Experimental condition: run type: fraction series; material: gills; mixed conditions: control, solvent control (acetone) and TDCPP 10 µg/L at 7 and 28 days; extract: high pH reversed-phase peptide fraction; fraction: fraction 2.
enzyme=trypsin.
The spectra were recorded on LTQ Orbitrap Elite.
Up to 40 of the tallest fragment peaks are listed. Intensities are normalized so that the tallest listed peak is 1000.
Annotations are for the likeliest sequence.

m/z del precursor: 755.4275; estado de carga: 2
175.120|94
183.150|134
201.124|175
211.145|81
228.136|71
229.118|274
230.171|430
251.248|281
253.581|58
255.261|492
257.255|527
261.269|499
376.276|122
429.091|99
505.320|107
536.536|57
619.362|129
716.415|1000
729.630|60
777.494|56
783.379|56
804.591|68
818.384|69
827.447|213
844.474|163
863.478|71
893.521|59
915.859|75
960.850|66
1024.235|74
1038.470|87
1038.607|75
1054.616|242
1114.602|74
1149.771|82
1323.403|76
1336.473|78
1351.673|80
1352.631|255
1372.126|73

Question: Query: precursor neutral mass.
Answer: The m/z less the proton mass (1.00728), all multiplied by 2, is 1508.840 Da.

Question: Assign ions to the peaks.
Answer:
376.28  y1 +K(tmt)
505.32  y2 +E
619.36  y3 +N
716.42  y4 +P
844.47  y5 +Q
1054.62  y7 +PI
229.12  b2 +VE
827.45  y5-NH3
201.12  a2
230.17  intact tag

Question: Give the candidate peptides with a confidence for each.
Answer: VELNPIQPNEK(tmt) [0.99]

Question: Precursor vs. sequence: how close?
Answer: Theoretical m/z = 755.4274, thus error = +0.2 ppm.

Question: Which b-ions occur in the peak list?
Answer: b2.

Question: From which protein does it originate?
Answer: Thymosin beta (MGAL_10B004180, A0A8B6DGC1), residues 62 to 72.

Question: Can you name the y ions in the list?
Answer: y1, y2, y3, y4, y5 and y7.